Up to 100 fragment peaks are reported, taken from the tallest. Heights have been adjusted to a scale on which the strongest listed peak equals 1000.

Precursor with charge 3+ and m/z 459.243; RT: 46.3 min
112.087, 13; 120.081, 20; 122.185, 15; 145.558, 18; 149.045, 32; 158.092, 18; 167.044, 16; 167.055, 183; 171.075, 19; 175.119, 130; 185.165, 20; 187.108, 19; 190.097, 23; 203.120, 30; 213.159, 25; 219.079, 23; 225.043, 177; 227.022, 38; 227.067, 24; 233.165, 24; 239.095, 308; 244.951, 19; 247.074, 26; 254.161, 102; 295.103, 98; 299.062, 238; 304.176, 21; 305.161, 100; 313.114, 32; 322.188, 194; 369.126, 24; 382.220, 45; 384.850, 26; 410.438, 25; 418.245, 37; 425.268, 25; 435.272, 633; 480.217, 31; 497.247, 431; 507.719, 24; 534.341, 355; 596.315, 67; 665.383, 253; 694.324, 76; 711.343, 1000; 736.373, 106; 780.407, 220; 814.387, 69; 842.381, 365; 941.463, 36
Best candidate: RPQDVDMVIFR (0.99)
PTMs: none
Matched intensity: 72%
Bond coverage: 9 of 10
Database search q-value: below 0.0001
From protein: Isocitrate dehydrogenase [NADP] (icd, P65099)
Position in protein: 133-143
Species: Staphylococcus aureus
Ion assignments:
b6: 711.343
y3: 435.272
b4: 497.247
b7: 842.381
y4: 534.341
y5: 665.383
y6: 780.407
y2: 322.188
y1: 175.119
b2: 254.161
y2-NH3: 305.161
a7: 814.387
b5: 596.315
b3: 382.220
y3-NH3: 418.245
b4-NH3: 480.217
DM internal: 247.074
VI internal: 213.159
DM-CO internal: 219.079
y2-H2O: 304.176
VI-CO internal: 185.165
immonium F: 120.081
y1-NH3: 158.092
immonium R-NH3: 112.087

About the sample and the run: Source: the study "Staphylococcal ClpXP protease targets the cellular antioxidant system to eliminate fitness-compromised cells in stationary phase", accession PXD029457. Sample: Staphylococcus aureus. Enzymatic digestion was performed using trypsin. The measurements were made on Orbitrap Fusion Lumos.